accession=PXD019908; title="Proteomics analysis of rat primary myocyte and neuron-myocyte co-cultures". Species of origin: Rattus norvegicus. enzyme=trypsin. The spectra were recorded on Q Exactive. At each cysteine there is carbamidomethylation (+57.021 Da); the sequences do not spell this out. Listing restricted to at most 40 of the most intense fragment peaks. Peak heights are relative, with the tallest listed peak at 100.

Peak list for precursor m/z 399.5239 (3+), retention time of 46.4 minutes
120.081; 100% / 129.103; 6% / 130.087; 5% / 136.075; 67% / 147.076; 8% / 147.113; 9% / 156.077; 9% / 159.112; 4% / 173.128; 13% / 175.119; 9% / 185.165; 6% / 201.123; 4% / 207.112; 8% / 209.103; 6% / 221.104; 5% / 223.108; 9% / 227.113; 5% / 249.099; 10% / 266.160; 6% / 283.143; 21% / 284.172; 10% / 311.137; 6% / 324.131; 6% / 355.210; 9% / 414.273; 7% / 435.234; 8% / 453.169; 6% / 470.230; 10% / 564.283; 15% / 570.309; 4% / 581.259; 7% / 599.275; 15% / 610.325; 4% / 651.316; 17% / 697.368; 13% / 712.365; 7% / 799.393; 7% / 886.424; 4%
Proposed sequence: FYSSLEDAHK (very high, 99%)
Precursor error: -0.9 ppm; Matched intensity: 70%; Backbone bonds with an ion: 8 of 9; Source protein: PDZ and LIM domain 5 (Pdlim5, A0A8I6ADM7); Residues: 308-317; Species: Rattus norvegicus; Order taken from the database: F1-Y2
Labelled peaks:
mz,ion
147.113,y1
284.172,y2
355.210,y3
470.230,y4
599.275,y5
712.365,y6
799.393,y7
886.424,y8
311.137,b2
129.103,y1-H2O
130.087,y1-NH3
266.160,y2-H2O
581.259,y5-H2O
283.143,a2
173.128,int(SL-CO)
201.123,int(SL)
209.103,int(AH)
324.131,int(DAH)
453.169,int(EDAH)
120.081,immonium F
136.075,immonium Y